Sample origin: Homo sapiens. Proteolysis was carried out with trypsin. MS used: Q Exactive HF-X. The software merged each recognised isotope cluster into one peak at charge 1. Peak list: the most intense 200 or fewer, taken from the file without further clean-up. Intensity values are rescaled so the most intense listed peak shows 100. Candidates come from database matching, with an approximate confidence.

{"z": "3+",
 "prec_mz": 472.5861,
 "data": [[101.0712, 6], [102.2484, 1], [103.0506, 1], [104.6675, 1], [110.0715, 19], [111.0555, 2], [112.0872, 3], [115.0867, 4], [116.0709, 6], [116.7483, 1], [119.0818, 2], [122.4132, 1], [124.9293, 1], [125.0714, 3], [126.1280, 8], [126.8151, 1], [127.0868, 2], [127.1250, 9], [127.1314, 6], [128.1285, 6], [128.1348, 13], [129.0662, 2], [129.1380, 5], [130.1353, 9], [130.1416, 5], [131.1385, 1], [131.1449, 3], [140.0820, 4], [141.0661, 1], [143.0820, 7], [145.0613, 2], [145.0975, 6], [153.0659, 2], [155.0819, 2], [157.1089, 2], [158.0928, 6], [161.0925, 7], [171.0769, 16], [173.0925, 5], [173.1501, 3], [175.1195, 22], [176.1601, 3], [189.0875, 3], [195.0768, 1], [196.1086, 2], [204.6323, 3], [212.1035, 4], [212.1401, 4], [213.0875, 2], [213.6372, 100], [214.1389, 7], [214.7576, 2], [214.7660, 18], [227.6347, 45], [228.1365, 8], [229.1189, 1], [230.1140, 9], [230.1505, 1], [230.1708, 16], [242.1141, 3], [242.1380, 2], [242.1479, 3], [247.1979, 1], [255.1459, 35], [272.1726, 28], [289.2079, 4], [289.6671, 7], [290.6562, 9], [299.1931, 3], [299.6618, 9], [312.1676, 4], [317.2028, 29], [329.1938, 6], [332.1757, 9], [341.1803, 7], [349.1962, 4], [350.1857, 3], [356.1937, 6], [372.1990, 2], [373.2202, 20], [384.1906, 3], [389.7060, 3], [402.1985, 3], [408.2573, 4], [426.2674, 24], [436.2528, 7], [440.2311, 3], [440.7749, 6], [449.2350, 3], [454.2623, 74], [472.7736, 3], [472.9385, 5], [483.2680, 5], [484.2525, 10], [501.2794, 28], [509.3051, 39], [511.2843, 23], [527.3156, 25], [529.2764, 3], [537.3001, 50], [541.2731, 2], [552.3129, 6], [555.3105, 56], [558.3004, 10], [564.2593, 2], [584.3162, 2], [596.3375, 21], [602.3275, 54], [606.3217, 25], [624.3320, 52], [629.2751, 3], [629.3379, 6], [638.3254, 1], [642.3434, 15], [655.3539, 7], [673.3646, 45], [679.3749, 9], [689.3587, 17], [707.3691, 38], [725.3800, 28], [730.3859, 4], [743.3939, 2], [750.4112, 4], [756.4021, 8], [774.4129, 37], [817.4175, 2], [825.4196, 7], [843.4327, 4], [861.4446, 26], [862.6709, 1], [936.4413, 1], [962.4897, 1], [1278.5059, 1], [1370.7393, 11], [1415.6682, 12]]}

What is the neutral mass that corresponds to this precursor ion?
Neutral mass: 1414.736 Da; formula: (m/z − 1.00728) × 3.

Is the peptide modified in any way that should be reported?
Yes, the peptide has a TMT 6/10/11-plex tag on the N-terminus.

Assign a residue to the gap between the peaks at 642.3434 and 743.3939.
The distance between the peaks is 101.0505, which fits the residue mass of threonine (T), 101.0477.

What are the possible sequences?
[TMT6plex]-SHTSTATQTPR
Est. probability: 0.99
Competing matches: none found

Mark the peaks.
ion	m/z
immonium Q	101.0712
immonium H	110.0715
immonium R-NH3	112.0872
reporter	126.1280
reporter	127.1250
reporter	127.1314
reporter	128.1285
reporter	128.1348
reporter	129.1380
reporter	130.1353
reporter	130.1416
reporter	131.1385
reporter	131.1449
internal TA-CO	145.0975
internal TA-H2O	155.0819
y1-H2O	157.1089
y1-NH3	158.0928
internal TS-CO	161.0925
internal TS-H2O	171.0769
internal TA	173.0925
y1	175.1195
internal TS	189.0875
internal TQ-H2O	212.1035
b2²⁺	227.6347
b2²⁺ M+1	228.1365
internal TQ	230.1140
intact tag	230.1708
y4-H2O²⁺	242.1380
y2-NH3	255.1459
y2	272.1726
a1	289.2079
b1	317.2028
y3-NH3	356.1937
b5²⁺	372.1990
y3	373.2202
internal TATQ	402.1985
a2	426.2674
b2-H2O	436.2528
b7-H2O²⁺	449.2350
b2	454.2623
y4-H2O	483.2680
y4-NH3	484.2525
y4	501.2794
a3	527.3156
b3-H2O	537.3001
y10-H2O²⁺	541.2731
b3	555.3105
y5-H2O	584.3162
y5	602.3275
b4-H2O	624.3320
b4	642.3434
y6-H2O	655.3539
y6	673.3646
b5-H2O	725.3800
b5	743.3939
y7-H2O	756.4021
y7	774.4129
y8-H2O	843.4327
y8	861.4446
y9	962.4897

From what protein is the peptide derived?
Centrosomal protein of 170 kDa protein B (CEP170B, Q9Y4F5), residues 1277 to 1287.

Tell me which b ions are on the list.
b1, b2, b3, b4 and b5.

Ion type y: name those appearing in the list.
y1, y2, y3, y4, y5, y6, y7, y8 and y9.